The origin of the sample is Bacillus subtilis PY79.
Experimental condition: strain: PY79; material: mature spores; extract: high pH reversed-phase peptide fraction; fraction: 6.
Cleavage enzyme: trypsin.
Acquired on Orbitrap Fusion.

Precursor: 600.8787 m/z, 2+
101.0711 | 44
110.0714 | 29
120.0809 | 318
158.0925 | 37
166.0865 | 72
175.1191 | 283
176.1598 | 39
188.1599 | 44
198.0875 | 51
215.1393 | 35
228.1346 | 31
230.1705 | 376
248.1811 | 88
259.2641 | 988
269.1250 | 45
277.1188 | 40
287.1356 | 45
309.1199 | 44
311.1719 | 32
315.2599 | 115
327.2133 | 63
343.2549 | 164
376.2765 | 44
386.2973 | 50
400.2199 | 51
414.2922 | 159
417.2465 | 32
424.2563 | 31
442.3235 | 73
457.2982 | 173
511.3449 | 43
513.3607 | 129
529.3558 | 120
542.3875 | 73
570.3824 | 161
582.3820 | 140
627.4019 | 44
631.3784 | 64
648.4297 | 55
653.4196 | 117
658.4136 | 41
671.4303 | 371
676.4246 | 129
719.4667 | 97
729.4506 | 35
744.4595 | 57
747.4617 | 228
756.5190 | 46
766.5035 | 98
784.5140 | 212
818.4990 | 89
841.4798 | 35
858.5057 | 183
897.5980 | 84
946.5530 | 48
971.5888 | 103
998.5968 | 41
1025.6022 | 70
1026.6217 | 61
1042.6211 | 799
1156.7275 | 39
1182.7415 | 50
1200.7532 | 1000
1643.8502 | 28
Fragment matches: y1-17 = 158.0925, y1 = 175.1191, tag ion = 230.1705, y2-17 = 287.1356, a1 = 315.2599, b1 = 343.2549, y3-17 = 400.2199, y3 = 417.2465, b2 = 457.2982, a3 = 542.3875, b3 = 570.3824, y5 = 631.3784, b4-18 = 653.4196, b4 = 671.4303, y6 = 744.4595, a5 = 756.5190, b5-18 = 766.5035, b5 = 784.5140, y7-17 = 841.4798, y7 = 858.5057, b6 = 897.5980, prec = 1200.7532
ID: (+229.16)-LNITILER, firm, 99%
Chemical formula: C51[13C]4H98N13[15N]O15
Explained intensity: 45%
Species: Bacillus subtilis
Observed mass: 1199.743 Da
Order taken from the database: none